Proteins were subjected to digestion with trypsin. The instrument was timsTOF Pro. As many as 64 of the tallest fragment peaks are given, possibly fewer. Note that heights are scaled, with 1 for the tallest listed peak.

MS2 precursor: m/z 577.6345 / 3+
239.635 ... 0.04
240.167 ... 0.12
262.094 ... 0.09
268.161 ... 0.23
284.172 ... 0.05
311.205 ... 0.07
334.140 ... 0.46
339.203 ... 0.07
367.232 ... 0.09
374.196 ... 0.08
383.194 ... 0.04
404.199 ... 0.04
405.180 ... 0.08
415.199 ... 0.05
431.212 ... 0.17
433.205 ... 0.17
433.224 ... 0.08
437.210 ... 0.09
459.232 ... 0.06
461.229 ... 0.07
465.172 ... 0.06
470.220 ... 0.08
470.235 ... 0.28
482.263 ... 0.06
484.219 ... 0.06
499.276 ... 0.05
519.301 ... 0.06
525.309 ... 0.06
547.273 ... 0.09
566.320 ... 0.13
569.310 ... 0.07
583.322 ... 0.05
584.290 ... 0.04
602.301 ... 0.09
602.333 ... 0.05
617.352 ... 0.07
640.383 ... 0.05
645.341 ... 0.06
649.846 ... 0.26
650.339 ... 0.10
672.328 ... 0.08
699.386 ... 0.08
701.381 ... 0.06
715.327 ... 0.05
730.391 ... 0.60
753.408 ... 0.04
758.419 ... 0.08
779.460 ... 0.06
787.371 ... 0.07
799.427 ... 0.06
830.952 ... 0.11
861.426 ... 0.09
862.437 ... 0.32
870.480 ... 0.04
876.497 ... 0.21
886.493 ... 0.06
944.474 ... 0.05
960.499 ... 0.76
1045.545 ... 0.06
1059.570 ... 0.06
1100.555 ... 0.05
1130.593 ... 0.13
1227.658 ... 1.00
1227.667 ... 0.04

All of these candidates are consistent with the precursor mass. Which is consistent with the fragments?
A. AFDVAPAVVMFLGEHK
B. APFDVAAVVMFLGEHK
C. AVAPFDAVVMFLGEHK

Option A.

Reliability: confident, 99%
Assignments:
- 284.172: y(2) +HK
- 470.235: y(4) +GE
- 583.322: y(5) +L
- 730.391: y(6) +F
- 861.426: y(7) +M
- 431.212: y(7)++
- 960.499: y(8) +V
- 1059.570: y(9) +V
- 1130.593: y(10) +A
- 1227.658: y(11) +P
- 649.846: y(12)++ +A
- 699.386: y(13)++ +V
- 334.140: b(3) +AFD
- 433.205: b(4) +V
- 672.328: b(7) +APA
- 870.480: b(9) +VV
- 415.199: b(4)-H2O
- 753.408: b(8)-H2O
- 339.203: int(VAPA)
- 367.232: int(PAVV)
- 383.194: int(DVAP)
- 645.341: int(PAVVMF)